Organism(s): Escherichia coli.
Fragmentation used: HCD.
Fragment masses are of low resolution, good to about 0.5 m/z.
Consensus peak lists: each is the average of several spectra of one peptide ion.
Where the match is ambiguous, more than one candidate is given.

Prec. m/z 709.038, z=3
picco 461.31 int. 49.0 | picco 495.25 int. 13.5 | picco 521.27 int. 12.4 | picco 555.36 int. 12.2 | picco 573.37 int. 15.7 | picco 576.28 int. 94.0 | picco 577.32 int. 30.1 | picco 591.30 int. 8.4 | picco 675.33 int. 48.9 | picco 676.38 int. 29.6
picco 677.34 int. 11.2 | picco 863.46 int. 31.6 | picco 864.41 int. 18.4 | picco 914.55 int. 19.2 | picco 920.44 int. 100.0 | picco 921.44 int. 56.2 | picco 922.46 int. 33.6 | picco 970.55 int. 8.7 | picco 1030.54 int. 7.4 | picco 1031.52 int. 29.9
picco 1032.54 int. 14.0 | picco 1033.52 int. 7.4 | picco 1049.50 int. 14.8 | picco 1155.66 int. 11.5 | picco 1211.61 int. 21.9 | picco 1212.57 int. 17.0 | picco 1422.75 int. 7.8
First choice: VGLSFSLPIYQGGMVN[+0.9840]SQVK
Posterior probability: 90%
Alternatives: n/a
Molecular formula: C96H153N23O29S | Intensity explained: 79% | Bonds covered: 7 of 19 | Protein: Outer membrane protein TolC (tolC, P02930) | Taxon: Escherichia coli | Order not shown by the fragments: V1-S6, L7-I9, Y10-Q11, G13-M14, S17-K20
Explained peaks:
picco 461.31 int. 49.0 y4 | picco 495.25 int. 13.5 unknown | picco 521.27 int. 12.4 unknown | picco 555.36 int. 12.2 unknown | picco 573.37 int. 15.7 b6-H2O | picco 576.28 int. 94.0 y5 | picco 577.32 int. 30.1 y5+i | picco 591.30 int. 8.4 b6 | picco 675.33 int. 48.9 y6 | picco 676.38 int. 29.6 unknown
picco 677.34 int. 11.2 unknown | picco 863.46 int. 31.6 y8 | picco 864.41 int. 18.4 y8+i | picco 914.55 int. 19.2 b9 | picco 920.44 int. 100.0 y9 | picco 921.44 int. 56.2 y9+i | picco 922.46 int. 33.6 unknown | picco 970.55 int. 8.7 unknown | picco 1030.54 int. 7.4 y10-H2O | picco 1031.52 int. 29.9 y10-NH3
picco 1032.54 int. 14.0 y10-NH3+i | picco 1033.52 int. 7.4 unknown | picco 1049.50 int. 14.8 unknown | picco 1155.66 int. 11.5 unknown | picco 1211.61 int. 21.9 y11 | picco 1212.57 int. 17.0 y11+i | picco 1422.75 int. 7.8 a14